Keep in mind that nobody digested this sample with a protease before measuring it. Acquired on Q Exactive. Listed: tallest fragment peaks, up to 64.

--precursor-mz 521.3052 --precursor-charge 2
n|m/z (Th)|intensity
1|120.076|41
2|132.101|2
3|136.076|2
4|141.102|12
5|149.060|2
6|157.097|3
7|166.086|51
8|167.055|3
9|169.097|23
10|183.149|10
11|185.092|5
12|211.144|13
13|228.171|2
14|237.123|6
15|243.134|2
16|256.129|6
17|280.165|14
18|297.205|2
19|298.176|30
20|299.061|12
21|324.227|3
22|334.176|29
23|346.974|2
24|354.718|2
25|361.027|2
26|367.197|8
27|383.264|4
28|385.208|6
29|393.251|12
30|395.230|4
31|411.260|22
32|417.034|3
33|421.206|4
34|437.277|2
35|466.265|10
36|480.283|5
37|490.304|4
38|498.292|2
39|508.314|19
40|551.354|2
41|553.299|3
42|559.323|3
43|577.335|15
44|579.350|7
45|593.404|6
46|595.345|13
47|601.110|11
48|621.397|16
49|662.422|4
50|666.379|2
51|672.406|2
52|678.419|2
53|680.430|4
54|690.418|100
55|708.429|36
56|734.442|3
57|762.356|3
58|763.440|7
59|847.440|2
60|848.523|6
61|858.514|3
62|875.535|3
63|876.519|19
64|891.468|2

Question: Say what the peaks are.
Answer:
ion	m/z
b7-H2O	690.418
y1	166.086
b7	708.429
internal PIS	298.176
y3	334.176
internal PA	169.097
b4	411.260
b9	876.519
b5	508.314
b6	621.397
internal PIS-H2O	280.165
internal PISPIS	595.345
b2	211.144
internal PA-CO	141.102
b4-H2O	393.251
a2	183.149
internal PISPA	466.265
y2	237.123
internal SPIS	385.208
a6	593.404
a9	848.523
internal SPA	256.129
internal SP	185.092
y4	421.206
a4	383.264
a7	680.430
b5-H2O	490.304
internal PISP	395.230
b3	324.227
internal SP-CO	157.097
b9-H2O	858.514

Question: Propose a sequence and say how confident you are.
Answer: IPISPISPAF
Match confidence: near certain

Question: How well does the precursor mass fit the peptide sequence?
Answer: Expected m/z 521.3026; deviation +5.0 ppm.